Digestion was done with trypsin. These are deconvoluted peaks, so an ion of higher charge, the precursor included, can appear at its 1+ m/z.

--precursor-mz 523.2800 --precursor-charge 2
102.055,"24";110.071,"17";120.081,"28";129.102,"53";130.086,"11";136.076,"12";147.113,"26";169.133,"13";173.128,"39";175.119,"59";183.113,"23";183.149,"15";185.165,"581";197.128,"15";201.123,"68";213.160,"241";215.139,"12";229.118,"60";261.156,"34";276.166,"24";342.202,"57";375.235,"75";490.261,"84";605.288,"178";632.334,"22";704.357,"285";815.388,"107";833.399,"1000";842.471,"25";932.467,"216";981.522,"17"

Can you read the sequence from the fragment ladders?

Since the precursor at m/z 523.2800 has charge 2+, its neutral mass is 1044.545 Da.

y series, reading in from the C-terminus, initial value water plus a proton (19.018):
y1 175.119: +156.101 = R
y2 276.166: +101.047 = T
y3 375.235: +99.069 = V
y4 490.261: +115.026 = D
y5 605.288: +115.027 = D
y6 704.357: +99.069 = V
y7 833.399: +129.042 = E
y8 932.467: +99.068 = V
Delta mass, final y ion to intact peptide (MH+): 113.09 = L/I

From a start of one proton (1.007), the b ions read from the N-terminal end:
b2 213.160: +212.153 = a gap that could be L/I + V
b3 342.202: +129.042 = E

This spectrum was matched to IVEVDDVTR, which has a computed mass of 1044.545 Da. Caveat: nothing in these steps tells L from I.

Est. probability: 99%
Annotated peaks: 175.119 [y1], 276.166 [y2], 375.235 [y3], 490.261 [y4], 605.288 [y5], 704.357 [y6], 833.399 [y7], 932.467 [y8], 213.160 [b2], 342.202 [b3], 815.388 [y7-18], 185.165 [a2], 173.128 [internal VT-28], 183.113 [internal VT-18], 201.123 [internal VT], 229.118 [internal VE], 102.055 [E immonium]